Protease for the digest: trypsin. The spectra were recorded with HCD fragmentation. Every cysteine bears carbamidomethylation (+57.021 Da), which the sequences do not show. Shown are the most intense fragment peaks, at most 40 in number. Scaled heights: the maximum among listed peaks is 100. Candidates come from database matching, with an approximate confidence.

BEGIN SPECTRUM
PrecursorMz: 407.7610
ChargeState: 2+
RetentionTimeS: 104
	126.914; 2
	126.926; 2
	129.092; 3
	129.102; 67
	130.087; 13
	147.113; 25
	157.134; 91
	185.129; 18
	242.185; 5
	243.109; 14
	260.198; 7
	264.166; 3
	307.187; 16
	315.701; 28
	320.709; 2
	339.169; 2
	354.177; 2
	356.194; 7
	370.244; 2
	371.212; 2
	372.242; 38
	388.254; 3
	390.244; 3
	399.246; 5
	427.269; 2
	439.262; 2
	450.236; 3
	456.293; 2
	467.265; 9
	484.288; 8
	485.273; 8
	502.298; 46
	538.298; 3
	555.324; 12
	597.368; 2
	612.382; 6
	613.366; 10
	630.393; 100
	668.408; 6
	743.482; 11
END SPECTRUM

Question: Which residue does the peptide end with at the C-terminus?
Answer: Lysine, symbol K.

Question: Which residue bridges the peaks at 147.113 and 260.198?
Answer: That is a gap of 113.085, so it matches leucine or isoleucine (L/I) (residue mass 113.084).

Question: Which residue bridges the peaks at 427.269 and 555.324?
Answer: The interval measures 128.055 and matches glutamine (Q), residue mass 128.059.

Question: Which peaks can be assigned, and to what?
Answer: {"129.102": "y1-H2O", "130.087": "y1-NH3", "147.113": "y1", "157.134": "a2", "185.129": "b2", "242.185": "y2-H2O", "243.109": "internal-NQ", "260.198": "y2", "307.187": "y5-NH3++", "315.701": "y5++", "356.194": "internal-NQI", "370.244": "y3-H2O", "372.242": "y6++", "388.254": "y3", "399.246": "p-NH3++", "427.269": "b4", "484.288": "y4-H2O", "485.273": "y4-NH3", "502.298": "y4", "538.298": "b5-NH3", "555.324": "b5", "613.366": "y5-NH3", "630.393": "y5", "668.408": "b6", "743.482": "y6"}

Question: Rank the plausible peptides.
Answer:
  ALKNQIK, probability 99%

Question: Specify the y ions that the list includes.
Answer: y1, y2, y3, y4, y5 and y6.

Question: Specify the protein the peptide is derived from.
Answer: Myosin heavy chain, striated muscle (AWC38_SpisGene5058, A0A2B4SM05), residues 1794 to 1800.

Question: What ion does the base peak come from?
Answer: Assignment for m/z 630.393: y5, i.e. the last 5 residues (KNQIK), charge 1+.